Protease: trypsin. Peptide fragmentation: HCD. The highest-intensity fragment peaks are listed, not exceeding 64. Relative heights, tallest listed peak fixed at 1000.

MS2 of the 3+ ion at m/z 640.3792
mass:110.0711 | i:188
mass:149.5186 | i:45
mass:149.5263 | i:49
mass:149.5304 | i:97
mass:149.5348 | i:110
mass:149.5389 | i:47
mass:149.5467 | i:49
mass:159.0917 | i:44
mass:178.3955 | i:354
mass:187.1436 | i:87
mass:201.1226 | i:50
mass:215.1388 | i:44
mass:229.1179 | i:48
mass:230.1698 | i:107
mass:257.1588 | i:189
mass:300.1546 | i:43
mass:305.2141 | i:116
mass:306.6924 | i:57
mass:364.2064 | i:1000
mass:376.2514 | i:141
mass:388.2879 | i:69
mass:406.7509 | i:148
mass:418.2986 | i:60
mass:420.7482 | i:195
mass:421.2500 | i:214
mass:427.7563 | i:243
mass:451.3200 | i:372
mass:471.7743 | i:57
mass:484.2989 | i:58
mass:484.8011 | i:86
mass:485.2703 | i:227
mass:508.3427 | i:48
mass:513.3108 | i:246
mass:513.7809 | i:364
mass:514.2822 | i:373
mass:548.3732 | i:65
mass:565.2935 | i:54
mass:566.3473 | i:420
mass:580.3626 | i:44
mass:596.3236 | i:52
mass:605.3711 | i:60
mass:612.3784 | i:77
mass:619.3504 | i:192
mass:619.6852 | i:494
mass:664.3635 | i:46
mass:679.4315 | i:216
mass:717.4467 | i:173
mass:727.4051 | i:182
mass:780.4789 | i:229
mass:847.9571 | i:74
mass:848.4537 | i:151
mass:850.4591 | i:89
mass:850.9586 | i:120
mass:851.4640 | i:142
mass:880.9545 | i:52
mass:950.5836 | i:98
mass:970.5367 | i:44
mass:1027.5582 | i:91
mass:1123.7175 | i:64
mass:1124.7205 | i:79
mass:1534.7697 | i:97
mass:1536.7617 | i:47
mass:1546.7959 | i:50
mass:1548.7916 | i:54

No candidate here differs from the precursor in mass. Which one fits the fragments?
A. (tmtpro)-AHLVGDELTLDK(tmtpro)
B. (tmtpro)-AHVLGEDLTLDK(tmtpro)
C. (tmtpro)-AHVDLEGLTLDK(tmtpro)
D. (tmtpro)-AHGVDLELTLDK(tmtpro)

Candidate C. Tally of matched b and y ions: 8 for A, 10 for B, 15 for C and 8 for D.

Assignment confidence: 90%
Assignments:
451.3200 y1
566.3473 y2
679.4315 y3
780.4789 y4
950.5836 y6
376.2514 b1
513.3108 b2
257.1588 b2^2
612.3784 b3
306.6924 b3^2
727.4051 b4
364.2064 b4^2
420.7482 b5^2
485.2703 b6^2
513.7809 b7^2
187.1436 int. LT-CO
201.1226 int. DL-CO
215.1388 int. LT
229.1179 int. DL
300.1546 int. LEG
110.0711 Imm-H
305.2141 cleaved tag
514.2822 b7^2 13C